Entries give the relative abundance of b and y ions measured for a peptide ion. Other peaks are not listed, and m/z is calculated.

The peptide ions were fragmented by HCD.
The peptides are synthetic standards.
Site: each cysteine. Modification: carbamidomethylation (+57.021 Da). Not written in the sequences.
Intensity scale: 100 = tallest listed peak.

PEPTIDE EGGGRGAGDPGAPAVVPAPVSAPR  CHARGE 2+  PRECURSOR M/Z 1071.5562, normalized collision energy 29
[
457.215=1 (b5)
757.322=100 (b9)
794.452=3 (y8)
982.434=1 (b12)
1007.035=6 (y23^2)
1160.679=3 (y12)
1348.660=2 (b16)
1385.790=79 (y15)
]

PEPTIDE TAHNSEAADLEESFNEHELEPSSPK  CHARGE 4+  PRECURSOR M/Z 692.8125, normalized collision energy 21
[
244.166=2 (y2)
258.145=3 (y5^2)
320.638=2 (b6^2)
356.156=8 (b7^2)
391.675=11 (b8^2)
449.188=50 (b9^2)
505.731=30 (b10^2)
511.226=2 (b5)
512.259=1 (y9^2)
515.282=12 (y5)
543.918=2 (y14^3)
570.252=25 (b11^2)
576.780=2 (y10^2)
586.932=5 (y15^3)
624.627=17 (y16^3)
633.802=10 (y11^2)
634.773=12 (b12^2)
640.269=8 (b6)
644.325=3 (y6)
662.969=6 (y17^3)
678.289=5 (b13^2)
686.648=4 (y18^3)
707.336=23 (y12^2)
710.327=2 (y19^3)
711.306=20 (b7)
750.852=57 (y13^2)
782.343=18 (b8)
784.340=1 (b21^3)
815.373=100 (y14^2)
879.894=100 (y15^2)
886.452=1 (y8)
897.370=54 (b9)
936.437=20 (y16^2)
993.950=22 (y17^2)
1010.454=11 (b10)
1023.511=1 (y9)
1029.469=4 (y18^2)
1127.480=1 (b20^2)
1139.496=2 (b11)
]

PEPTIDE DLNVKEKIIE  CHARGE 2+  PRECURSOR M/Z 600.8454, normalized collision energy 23
[
148.060=18 (y1)
229.118=24 (b2)
261.145=66 (y2)
343.161=39 (b3)
374.229=5 (y3)
414.235=10 (b7^2)
442.230=20 (b4)
470.777=22 (b8^2)
486.790=39 (y8^2)
502.324=4 (y4)
527.319=100 (b9^2)
543.332=39 (y9^2)
631.366=12 (y5)
699.367=4 (b6)
759.461=29 (y6)
827.462=14 (b7)
858.529=12 (y7)
940.546=42 (b8)
972.572=9 (y8)
1053.630=6 (b9)
]

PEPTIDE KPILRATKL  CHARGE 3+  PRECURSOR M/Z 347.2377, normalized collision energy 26
[
132.102=9 (y1)
260.197=4 (y2)
351.237=2 (y6^2)
390.758=27 (b7^2)
407.779=6 (y7^2)
454.806=3 (b8^2)
456.305=100 (y8^2)
588.383=5 (y5)
701.467=29 (y6)
780.509=14 (b7)
814.551=13 (y7)
]

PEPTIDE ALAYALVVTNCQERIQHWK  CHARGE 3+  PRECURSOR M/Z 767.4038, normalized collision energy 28
[
147.113=4 (y1)
185.128=47 (b2)
256.166=43 (b3)
333.192=8 (y2)
419.229=17 (b4)
470.251=7 (y3)
490.266=20 (b5)
598.310=2 (y4)
603.350=11 (b6)
642.817=3 (y9^2)
699.838=11 (y10^2)
702.419=6 (b7)
750.362=40 (y11^2)
799.896=85 (y12^2)
801.487=1 (b8)
849.431=100 (y13^2)
867.495=3 (y6)
905.973=98 (y14^2)
941.491=93 (y15^2)
1023.023=59 (y16^2)
1058.542=71 (y17^2)
1499.717=1 (y11)
]

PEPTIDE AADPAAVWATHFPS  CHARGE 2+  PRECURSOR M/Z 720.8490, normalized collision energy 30
[
106.050=4 (y1)
143.081=39 (b2)
203.103=100 (y2)
258.108=49 (b3)
350.171=29 (y3)
355.161=58 (b4)
426.198=31 (b5)
487.230=21 (y4)
497.235=56 (b6)
588.278=18 (y5)
592.298=64 (y11^2)
596.304=54 (b7)
659.315=30 (y6)
782.383=10 (b8)
845.394=91 (y7)
853.420=5 (b9)
944.462=48 (y8)
954.468=4 (b10)
1015.500=34 (y9)
1086.537=15 (y10)
1183.589=33 (y11)
1238.595=9 (b12)
1298.616=5 (y12)
]